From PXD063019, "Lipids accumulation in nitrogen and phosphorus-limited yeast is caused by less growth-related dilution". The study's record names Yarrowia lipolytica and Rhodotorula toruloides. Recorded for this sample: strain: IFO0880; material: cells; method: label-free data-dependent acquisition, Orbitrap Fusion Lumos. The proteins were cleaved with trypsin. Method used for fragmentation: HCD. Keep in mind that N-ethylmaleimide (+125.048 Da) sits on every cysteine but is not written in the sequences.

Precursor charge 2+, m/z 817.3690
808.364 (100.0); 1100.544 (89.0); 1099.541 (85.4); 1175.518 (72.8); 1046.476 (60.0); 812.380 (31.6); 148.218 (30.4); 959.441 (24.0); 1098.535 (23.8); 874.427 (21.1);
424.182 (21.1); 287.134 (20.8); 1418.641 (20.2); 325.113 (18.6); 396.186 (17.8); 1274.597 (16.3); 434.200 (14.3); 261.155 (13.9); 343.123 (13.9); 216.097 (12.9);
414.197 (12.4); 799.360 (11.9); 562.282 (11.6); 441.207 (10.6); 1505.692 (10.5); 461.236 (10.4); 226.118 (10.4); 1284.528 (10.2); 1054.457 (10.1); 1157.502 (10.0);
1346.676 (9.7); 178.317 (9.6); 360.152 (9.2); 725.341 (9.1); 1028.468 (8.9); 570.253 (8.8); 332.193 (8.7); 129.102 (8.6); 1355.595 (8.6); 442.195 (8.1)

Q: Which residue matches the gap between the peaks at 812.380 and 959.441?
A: With a residue mass of 147.068, phenylalanine (F) matches the gap of 147.061.

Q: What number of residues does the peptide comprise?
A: Residue count: 15.

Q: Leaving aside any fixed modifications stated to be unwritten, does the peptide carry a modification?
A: Modifications to report: none.

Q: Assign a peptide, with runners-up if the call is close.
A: QSGSVESFSYTEANK (99%)

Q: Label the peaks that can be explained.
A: 129.102 y1-18 | 216.097 b2 | 261.155 y2 | 332.193 y3 | 343.123 b4-17 | 360.152 b4 | 441.207 b5-18 | 442.195 b5-17 | 461.236 y4 | 562.282 y5 | 570.253 b6-18 | 725.341 y6 | 808.364 parent-18^2 | 812.380 y7 | 959.441 y8 | 1028.468 y9-18 | 1046.476 y9 | 1054.457 b10-18 | 1157.502 y10-18 | 1175.518 y10 | 1274.597 y11 | 1284.528 b12-18 | 1355.595 b13-18 | 1418.641 y13 | 1505.692 y14

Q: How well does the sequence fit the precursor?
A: Theoretical m/z 817.3706; mass error -2.0 ppm.